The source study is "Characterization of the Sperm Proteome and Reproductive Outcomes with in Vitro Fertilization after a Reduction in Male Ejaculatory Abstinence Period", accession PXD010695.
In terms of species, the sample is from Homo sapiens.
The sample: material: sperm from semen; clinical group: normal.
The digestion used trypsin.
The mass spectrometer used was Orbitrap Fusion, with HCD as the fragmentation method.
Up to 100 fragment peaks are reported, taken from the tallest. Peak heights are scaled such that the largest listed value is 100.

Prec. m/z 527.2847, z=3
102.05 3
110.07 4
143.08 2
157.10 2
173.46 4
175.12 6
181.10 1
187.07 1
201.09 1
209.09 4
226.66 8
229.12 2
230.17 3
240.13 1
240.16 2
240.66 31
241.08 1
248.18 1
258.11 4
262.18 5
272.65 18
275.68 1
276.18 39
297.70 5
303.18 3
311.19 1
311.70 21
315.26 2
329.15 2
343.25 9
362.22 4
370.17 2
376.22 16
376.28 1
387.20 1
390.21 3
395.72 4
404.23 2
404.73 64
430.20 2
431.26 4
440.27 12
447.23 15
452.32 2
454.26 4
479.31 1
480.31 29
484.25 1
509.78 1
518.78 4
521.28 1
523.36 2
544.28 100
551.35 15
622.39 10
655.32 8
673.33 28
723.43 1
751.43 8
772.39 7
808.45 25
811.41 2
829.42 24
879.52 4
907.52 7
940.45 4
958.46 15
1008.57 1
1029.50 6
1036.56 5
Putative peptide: [+229.1629]-LHAAEGVEPGSQR, 0.99
Formula: C64[13C]4H111N20[15N]O22
Monoisotopic mass: 1578.8317 Da
Precursor error: +0.4 ppm
Matched intensity: 90%
Neutral mass: 1578.832 Da
Stretches of unproven order: none
Peak assignments: imm(E) 102.05, imm(H) 110.07, internal-AA 143.08, internal-GV 157.10, y1 175.12, internal-EG 187.07, internal-AE 201.09, internal-VE 229.12, tag ion 230.17, b2^2+ 240.66, internal-AEG 258.11, y5^2+ 272.65, b3^2+ 276.18, y2 303.18, b4^2+ 311.70, a1 315.26, internal-AAEG 329.15, b1 343.25, internal-PGSQ 370.17, b5^2+ 376.22, y3 390.21, b6-18^2+ 395.72, b6^2+ 404.73, y4-17 430.20, y4 447.23, a2 452.32, b7^2+ 454.26, b2 480.31, b8-18^2+ 509.78, b8^2+ 518.78, prec-18^3+ 521.28, a3 523.36, y5 544.28, b3 551.35, b4 622.39, y6-18 655.32, y6 673.33, a5 723.43, b5 751.43, y7 772.39, b6 808.45, y8-18 811.41, y8 829.42, a7 879.52, b7 907.52, y9-18 940.45, y9 958.46, a8 1008.57, y10 1029.50, b8 1036.56